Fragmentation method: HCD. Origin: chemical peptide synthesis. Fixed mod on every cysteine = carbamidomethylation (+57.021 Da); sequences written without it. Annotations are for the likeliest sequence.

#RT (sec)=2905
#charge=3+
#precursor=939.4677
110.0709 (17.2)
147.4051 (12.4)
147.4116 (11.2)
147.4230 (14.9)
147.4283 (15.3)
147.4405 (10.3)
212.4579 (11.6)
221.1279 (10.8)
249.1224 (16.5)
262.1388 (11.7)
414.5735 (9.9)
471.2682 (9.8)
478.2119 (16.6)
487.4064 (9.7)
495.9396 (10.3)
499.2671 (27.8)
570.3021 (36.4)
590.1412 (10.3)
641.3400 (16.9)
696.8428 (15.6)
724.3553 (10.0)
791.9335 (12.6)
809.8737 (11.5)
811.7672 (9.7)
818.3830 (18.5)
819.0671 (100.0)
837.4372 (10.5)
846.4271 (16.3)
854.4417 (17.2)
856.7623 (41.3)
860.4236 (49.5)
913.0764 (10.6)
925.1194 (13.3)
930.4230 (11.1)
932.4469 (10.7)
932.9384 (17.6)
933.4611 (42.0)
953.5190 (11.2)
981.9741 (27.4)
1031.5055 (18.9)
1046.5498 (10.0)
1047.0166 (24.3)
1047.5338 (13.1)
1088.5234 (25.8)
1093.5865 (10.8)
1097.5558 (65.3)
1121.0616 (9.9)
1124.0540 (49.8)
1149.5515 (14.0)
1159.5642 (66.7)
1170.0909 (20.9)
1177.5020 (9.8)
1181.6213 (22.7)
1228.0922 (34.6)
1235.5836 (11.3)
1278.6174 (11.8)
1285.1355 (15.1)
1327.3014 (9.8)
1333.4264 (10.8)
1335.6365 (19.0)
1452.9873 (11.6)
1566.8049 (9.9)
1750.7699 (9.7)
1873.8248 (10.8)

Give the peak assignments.
y2 262.1388 | y4 478.2119 | y6 724.3553 | y7 837.4372 | y9 1097.5558 | y12(2+) 696.8428 | y14(2+) 818.3830 | y15 1750.7699 | y16(2+) 932.4469 | y17(2+) 981.9741 | y18(2+) 1031.5055 | y19(2+) 1088.5234 | y20(2+) 1124.0540 | y21(2+) 1159.5642 | y22(2+) 1228.0922 | y22(3+) 819.0671 | y23(3+) 856.7623 | b2 249.1224 | b4 499.2671 | b5 570.3021 | b6 641.3400 | b8 854.4417 | b9 953.5190 | b11 1181.6213 | b16(2+) 860.4236 | b19(2+) 1047.0166 | b21(2+) 1170.0909 | b24(2+) 1335.6365 | y14-NH3(2+) 809.8737 | a2 221.1279 | a4 471.2682 | parent-H2O(3+) 933.4611 | imm. H 110.0709

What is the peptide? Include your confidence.
TFLHAANVVLDQDTGHPYLFVSEDK [almost certain]